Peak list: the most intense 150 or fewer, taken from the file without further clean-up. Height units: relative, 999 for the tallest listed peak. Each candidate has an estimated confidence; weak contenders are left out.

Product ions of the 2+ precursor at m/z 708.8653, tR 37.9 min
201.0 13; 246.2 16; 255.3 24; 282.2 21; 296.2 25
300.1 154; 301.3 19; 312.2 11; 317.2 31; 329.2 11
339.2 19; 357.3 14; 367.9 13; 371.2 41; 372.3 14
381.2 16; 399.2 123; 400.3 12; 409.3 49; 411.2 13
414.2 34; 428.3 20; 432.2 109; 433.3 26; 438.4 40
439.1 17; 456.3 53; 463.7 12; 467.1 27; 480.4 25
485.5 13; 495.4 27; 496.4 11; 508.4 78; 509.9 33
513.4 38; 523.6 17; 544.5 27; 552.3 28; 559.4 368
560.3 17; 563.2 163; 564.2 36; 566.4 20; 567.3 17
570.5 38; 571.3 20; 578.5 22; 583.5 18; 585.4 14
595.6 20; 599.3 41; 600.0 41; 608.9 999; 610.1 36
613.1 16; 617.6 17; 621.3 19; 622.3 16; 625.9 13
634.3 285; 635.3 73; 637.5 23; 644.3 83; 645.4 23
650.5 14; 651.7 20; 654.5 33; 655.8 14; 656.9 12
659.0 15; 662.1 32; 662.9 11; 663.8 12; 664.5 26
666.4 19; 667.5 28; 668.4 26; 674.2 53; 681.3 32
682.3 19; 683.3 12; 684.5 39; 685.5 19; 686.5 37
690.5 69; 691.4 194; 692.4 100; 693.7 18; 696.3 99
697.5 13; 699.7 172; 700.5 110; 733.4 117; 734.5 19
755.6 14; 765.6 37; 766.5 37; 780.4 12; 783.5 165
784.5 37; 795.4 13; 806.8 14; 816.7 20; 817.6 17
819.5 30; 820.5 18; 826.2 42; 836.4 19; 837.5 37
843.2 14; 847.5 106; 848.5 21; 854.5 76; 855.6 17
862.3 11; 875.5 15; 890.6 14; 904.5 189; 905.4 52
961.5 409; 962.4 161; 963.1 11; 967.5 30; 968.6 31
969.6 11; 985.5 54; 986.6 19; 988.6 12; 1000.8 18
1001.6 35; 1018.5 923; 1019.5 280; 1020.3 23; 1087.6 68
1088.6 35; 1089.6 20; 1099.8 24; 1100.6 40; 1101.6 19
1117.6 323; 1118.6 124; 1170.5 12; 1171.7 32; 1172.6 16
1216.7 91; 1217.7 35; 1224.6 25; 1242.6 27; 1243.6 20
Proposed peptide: TVVVGGGNVAMDAAR (99%)
Modified residues: none | Chemical formula: C58H101N19O20S | Precursor mass error: -2.2 ppm | Explained intensity: 71% | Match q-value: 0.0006 | Species: Butyrivibrio fibrisolvens | Residues the ladder does not order: T1-V2
Identified fragments:
282.2 → b3-H2O
300.1 → b3
317.2 → y3
371.2 → a4
399.2 → b4
400.3 → b4 iso1
414.2 → y4-H2O
428.3 → a5
432.2 → y4
433.3 → y4 iso1
438.4 → b5-H2O
456.3 → b5
495.4 → b6-H2O
496.4 → b6-H2O iso1
513.4 → b6
552.3 → b7-H2O
559.4 → y12(2+)
563.2 → y5
564.2 → y5 iso1
570.5 → b7
608.9 → y13(2+)
634.3 → y6
635.3 → y6 iso1
684.5 → b8
685.5 → b8 iso1
699.7 → prec-H2O(2+)
733.4 → y7
734.5 → y7 iso1
783.5 → b9
784.5 → b9 iso1
837.5 → b10-NH3
847.5 → y8
848.5 → y8 iso1
854.5 → b10
855.6 → b10 iso1
904.5 → y9
905.4 → y9 iso1
961.5 → y10
962.4 → y10 iso1
967.5 → b11-H2O
968.6 → b11-NH3
969.6 → b11-NH3 iso1
985.5 → b11
986.6 → b11 iso1
1018.5 → y11
1019.5 → y11 iso1
1100.6 → b12
1101.6 → b12 iso1
1117.6 → y12
1118.6 → y12 iso1
1171.7 → b13
1172.6 → b13 iso1
1216.7 → y13
1217.7 → y13 iso1
1224.6 → b14-H2O
1242.6 → b14
1243.6 → b14 iso1

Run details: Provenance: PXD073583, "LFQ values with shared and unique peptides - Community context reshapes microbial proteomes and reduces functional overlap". The digestion used trypsin. Acquired with CID fragmentation. Fragment masses are of low resolution, good to about 0.5 m/z.